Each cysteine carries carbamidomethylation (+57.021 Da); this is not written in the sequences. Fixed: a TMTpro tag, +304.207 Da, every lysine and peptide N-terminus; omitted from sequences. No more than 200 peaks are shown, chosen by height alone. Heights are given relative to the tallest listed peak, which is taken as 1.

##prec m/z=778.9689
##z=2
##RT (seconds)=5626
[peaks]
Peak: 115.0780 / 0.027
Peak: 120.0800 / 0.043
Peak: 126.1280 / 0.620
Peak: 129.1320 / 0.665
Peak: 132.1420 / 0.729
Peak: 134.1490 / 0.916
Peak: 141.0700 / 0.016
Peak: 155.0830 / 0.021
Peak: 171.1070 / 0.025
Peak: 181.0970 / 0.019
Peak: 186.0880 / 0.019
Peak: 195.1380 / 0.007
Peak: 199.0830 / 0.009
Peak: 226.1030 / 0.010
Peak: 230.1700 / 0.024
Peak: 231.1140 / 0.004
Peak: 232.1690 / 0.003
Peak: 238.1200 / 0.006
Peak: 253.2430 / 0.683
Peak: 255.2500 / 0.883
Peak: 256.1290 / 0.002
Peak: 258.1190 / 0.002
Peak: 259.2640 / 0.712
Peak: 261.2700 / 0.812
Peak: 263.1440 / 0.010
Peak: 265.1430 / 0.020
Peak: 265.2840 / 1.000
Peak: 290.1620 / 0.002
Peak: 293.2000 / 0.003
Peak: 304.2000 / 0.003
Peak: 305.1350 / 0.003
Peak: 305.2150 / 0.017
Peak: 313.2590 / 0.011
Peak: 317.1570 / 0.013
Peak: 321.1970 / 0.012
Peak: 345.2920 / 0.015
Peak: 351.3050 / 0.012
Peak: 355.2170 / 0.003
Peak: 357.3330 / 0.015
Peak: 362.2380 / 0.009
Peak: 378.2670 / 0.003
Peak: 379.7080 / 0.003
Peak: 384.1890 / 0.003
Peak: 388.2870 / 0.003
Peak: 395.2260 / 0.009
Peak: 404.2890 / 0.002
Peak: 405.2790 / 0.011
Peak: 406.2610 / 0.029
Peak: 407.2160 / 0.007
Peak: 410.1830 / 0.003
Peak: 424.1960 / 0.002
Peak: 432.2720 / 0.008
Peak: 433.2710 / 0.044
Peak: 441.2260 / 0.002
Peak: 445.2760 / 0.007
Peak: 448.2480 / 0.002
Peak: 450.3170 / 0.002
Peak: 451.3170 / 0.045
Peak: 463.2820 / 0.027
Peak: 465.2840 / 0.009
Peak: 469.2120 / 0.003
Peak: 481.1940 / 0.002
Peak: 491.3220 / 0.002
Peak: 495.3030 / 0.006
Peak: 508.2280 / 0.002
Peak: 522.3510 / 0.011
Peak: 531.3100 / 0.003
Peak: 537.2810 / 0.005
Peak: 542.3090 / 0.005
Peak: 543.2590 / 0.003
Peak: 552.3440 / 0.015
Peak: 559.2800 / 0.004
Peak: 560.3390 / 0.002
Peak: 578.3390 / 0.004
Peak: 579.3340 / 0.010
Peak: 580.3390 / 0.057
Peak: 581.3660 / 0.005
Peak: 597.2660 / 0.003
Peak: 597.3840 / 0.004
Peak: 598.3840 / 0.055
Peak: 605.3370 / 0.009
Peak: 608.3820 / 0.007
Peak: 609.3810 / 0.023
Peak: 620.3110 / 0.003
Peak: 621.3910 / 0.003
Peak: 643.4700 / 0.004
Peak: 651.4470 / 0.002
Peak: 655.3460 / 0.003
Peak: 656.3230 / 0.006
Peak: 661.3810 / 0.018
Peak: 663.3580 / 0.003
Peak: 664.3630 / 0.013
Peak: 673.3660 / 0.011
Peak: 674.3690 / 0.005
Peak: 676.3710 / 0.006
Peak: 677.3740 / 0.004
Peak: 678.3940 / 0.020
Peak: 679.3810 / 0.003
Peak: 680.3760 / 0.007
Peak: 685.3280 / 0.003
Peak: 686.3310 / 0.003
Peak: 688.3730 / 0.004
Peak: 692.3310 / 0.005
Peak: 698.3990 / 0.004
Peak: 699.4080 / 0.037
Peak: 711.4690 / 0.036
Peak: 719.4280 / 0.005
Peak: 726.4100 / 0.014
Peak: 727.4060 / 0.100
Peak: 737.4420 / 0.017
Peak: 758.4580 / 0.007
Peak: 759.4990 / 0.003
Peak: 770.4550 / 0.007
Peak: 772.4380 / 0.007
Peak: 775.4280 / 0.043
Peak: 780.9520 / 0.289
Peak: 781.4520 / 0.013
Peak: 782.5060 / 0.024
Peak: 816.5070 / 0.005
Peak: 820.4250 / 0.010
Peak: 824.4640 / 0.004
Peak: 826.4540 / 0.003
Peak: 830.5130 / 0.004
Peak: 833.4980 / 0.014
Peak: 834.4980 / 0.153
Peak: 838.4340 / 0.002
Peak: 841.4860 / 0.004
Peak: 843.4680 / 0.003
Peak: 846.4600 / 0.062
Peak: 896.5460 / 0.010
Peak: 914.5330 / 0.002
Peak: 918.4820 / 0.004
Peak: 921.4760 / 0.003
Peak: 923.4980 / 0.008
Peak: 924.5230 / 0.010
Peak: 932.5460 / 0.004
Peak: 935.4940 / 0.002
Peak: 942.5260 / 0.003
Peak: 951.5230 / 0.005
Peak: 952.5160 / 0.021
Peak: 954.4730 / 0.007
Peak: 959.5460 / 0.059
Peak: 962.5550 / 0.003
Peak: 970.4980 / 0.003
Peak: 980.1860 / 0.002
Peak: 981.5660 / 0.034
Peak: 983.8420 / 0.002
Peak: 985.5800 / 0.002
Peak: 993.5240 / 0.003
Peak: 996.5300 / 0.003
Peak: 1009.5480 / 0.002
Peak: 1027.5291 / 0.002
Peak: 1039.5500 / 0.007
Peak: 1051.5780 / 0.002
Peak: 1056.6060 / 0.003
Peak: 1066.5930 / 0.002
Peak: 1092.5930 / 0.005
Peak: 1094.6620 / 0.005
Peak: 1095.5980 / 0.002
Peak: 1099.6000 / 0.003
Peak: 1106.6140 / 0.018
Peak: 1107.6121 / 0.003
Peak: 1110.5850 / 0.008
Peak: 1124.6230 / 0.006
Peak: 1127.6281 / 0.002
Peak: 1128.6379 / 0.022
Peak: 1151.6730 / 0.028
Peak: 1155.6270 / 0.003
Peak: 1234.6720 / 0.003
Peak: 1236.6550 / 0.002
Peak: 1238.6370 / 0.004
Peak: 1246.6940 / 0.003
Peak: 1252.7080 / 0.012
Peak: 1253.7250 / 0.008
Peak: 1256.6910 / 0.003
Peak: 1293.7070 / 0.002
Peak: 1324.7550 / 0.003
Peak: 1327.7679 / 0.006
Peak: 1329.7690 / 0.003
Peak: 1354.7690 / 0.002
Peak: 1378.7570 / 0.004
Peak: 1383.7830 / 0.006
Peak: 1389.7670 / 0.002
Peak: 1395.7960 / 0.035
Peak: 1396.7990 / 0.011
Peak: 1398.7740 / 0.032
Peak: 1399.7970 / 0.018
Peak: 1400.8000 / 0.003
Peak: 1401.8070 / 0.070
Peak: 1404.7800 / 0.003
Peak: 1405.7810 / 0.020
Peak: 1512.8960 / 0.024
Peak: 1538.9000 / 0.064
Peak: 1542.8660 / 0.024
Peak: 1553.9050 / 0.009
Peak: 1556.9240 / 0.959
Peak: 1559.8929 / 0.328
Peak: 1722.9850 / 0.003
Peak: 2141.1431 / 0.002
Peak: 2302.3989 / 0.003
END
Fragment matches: y1 +K at 451.3170; y2 +F at 598.3840; y3 +I at 711.4690; y4 +A at 782.5060; y5 +N at 896.5460; y8 +GPT at 1151.6730; b1 +T at 406.2610; b2 +G at 463.2820; b3 +P at 560.3390; b4 +T at 661.3810; b5 +N at 775.4280; b6 +A at 846.4600; b7 +I at 959.5460; b8 +F at 1106.6140; y2-NH3 at 581.3660; b2-H2O at 445.2760; b7-NH3 at 942.5260; a1 at 378.2670; precursor-NH3 2+ at 770.4550; precursor at 1556.9240; imm. F at 120.0800; cleaved tag at 305.2150; reporter ion at 126.1280; reporter ion at 129.1320; reporter ion at 132.1420; reporter ion at 134.1490; b8 13C at 1107.6121
Leading candidate: TGPTNAIFK (90%)
Monoisotopic mass: 1555.9219 Da | Precursor mass error: +0.8 ppm | Intensity explained: 41% | Species: Cricetulus griseus | Observed mass: 1555.923 Da | Termini: one end was not made by the enzyme | Stretches of unproven order: none

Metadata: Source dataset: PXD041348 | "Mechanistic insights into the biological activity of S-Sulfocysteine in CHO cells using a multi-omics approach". Material from Cricetulus griseus was analysed. Conditions of this sample: run type: fraction series; strain: CHO-K1 GS; material: cells; extract: tryptic peptides, high pH reversed-phase fraction; fraction: fraction 4. The enzyme used for digestion was trypsin. Data were collected on timsTOF Pro.